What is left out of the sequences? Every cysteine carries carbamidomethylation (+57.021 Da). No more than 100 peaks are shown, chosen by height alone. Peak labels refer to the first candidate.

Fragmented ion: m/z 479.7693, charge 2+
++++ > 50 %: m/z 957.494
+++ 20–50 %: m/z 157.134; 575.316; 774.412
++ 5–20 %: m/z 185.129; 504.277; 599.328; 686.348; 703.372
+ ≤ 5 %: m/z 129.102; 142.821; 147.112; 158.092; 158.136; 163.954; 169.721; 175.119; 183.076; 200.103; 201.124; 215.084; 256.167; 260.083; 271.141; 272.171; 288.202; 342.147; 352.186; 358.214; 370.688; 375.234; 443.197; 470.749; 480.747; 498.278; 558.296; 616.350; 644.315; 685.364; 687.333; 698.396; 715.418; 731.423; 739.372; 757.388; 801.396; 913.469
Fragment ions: 157.134 = a2; 158.092 = y1-NH3; 158.136 = a2 isotope; 175.119 = y1; 185.129 = b2; 200.103 = int. AQ; 201.124 = int. SL; 256.167 = b3; 271.141 = int. AQA; 288.202 = y2; 352.186 = y6^2+; 375.234 = y3; 504.277 = y4; 575.316 = y5; 685.364 = y6-H2O; 686.348 = y6-NH3; 703.372 = y6; 757.388 = y7-NH3; 774.412 = y7
Interpretation: AIAQAESLR
Probability: 0.99
PTMs: none
Chemical formula: C40H71N13O14
Calculated monoisotopic mass: 957.5243 Da
Specificity: one end was not made by the enzyme

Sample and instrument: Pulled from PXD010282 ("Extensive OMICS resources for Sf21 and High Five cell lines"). Species listed for the study: Spodoptera frugiperda and Trichoplusia ni. Sample details: strain: High Five; material: cells; extract: tryptic peptides, high pH reversed-phase prefractionated; method: MaxQuant Andromeda peak list, HCD FTMS. Proteins were cut into peptides with trypsin. Processing: isotope clusters collapsed and converted to charge 1; other peaks left as measured.